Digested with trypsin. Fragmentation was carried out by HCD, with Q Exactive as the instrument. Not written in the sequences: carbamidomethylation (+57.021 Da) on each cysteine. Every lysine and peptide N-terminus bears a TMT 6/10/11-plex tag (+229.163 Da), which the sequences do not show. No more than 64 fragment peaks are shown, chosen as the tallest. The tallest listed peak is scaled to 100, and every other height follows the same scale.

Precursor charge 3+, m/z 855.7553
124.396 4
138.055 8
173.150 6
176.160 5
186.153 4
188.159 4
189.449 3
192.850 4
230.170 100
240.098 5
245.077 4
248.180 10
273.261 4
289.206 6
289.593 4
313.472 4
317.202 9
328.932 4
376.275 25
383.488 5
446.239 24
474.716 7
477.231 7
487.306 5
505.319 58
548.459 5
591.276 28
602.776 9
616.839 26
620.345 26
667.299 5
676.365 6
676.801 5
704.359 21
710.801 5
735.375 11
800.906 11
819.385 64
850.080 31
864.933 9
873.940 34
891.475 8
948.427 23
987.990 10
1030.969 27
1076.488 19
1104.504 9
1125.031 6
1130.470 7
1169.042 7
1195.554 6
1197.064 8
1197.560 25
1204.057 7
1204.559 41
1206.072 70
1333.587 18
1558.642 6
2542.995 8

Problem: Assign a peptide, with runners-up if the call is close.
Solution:
* SCNLDEQQELVERDDEK (0.99)

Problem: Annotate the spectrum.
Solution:
y1	376.275
y2	505.319
y3	620.345
y4	735.375
y5	891.475
y5++	446.239
y8++	616.839
y12++	873.940
y14++	987.990
y16++	1125.031
b1	317.202
b2	477.231
b3	591.276
b4	704.359
b5	819.385
b6	948.427
b7	1076.488
b9	1333.587
b15++	1030.969
y2-H2O	487.306
y11-NH3++	800.906
y12-H2O++	864.933
a1	289.206
a4	676.365
precursor-NH3+++	850.080
DE internal	245.077
cleaved tag	230.170